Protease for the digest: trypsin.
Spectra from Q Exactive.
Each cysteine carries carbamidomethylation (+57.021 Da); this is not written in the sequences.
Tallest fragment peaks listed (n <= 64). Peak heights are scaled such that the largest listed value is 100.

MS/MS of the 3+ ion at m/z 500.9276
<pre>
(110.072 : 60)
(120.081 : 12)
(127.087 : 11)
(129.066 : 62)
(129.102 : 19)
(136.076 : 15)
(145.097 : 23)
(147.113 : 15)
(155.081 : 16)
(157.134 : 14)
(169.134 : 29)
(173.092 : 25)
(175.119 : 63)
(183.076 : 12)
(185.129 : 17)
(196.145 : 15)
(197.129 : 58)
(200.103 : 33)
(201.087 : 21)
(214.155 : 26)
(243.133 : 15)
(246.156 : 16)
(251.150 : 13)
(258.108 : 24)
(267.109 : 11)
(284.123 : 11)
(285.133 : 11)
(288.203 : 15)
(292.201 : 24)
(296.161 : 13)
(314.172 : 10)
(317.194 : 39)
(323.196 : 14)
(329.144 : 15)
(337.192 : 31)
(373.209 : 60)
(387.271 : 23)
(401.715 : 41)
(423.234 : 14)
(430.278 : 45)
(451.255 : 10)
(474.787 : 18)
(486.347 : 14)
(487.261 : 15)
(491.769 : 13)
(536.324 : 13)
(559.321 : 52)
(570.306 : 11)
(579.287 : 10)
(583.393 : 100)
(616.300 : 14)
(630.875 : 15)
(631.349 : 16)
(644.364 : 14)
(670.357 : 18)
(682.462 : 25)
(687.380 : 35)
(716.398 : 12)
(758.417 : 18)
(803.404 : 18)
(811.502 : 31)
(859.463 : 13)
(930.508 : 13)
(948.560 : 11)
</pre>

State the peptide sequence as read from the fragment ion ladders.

At charge 3+, a precursor m/z of 500.9276 gives a neutral mass of 1499.761 Da.

The y ladder begins at 19.018 (water plus a proton) and is read from the C-terminus:
y1 175.119: +156.101 = R
y2 246.156: +71.037 = A
y3 317.194: +71.038 = A
y4 430.278: +113.084 = L/I
y5 559.321: +129.043 = E
y6 687.380: +128.059 = Q
y7 758.417: +71.037 = A
y8 859.463: +101.046 = T
y9 930.508: +71.045 = A
Difference between MH+ and the last y ion: 570.26 = residues not identified by this step

From the N-terminus, the b series, with one proton (1.007) as its origin:
b 129.066: +128.059 = a gap consistent with Q, or A + G
b 258.108: +129.042 = E
b 329.144: +71.036 = A

Given the precursor mass, the b ion at 329.144 and the y ion at 930.508 break bonds that are 242.12 apart: a gap consistent with E + L/I, or K + N

Reading, N- to C-terminus: {128.059}EA{242.12}ATAQELAAR (unresolved stretches are given as masses). Read L as L or I.

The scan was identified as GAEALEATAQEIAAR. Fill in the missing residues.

Gap 128.059 -> GA (128.059)
Gap 242.12 -> LE (242.127)
Calculated mass 1499.758 Da; observed 1499.761 Da.

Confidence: 0.99
Matched peaks:
175.12: y1
129.07: b2
559.32: y5
430.28: y4
317.19: y3
687.38: y6
258.11: b3
670.36: y6-NH3
758.42: y7
246.16: y2
329.14: b4
296.16: internal-EAL-H2O
859.46: y8
930.51: y9
314.17: internal-EAL